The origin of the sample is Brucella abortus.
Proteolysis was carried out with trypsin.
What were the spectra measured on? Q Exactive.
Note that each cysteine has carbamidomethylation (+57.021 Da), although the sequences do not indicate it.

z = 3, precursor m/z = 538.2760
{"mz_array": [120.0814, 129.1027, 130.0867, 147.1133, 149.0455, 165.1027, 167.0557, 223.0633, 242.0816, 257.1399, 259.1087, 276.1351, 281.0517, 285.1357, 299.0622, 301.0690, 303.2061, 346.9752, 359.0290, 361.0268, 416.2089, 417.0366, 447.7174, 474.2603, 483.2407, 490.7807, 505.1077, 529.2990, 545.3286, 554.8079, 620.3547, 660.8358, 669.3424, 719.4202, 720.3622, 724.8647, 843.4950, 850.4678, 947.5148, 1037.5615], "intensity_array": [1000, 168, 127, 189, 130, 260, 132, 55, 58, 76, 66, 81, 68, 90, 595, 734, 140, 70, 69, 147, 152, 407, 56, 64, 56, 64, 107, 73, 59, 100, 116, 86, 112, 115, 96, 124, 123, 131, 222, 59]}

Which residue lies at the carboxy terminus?
Lysine (K).

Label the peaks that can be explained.
120.0814 is immonium F, 147.1133 is y1, 129.1027 is y1-H2O, 303.2061 is y3, 130.0867 is y1-NH3, 724.8647 is y14-NH3++, 843.4950 is y8, 669.3424 is y13++, 554.8079 is y11++, 660.8358 is y13-NH3++, 276.1351 is b2, 259.1087 is b2-NH3, 490.7807 is y9++, 545.3286 is y5, 1037.5615 is y10

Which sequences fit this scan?
FQNDAGHNAIEIGVK, confident

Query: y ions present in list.
y1, y3, y5, y8, y9, y10, y11 and y13.

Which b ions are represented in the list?
b2.

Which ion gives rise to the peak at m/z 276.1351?
m/z 276.1351 represents b2, namely the first 2 residues (FQ), charge 1+.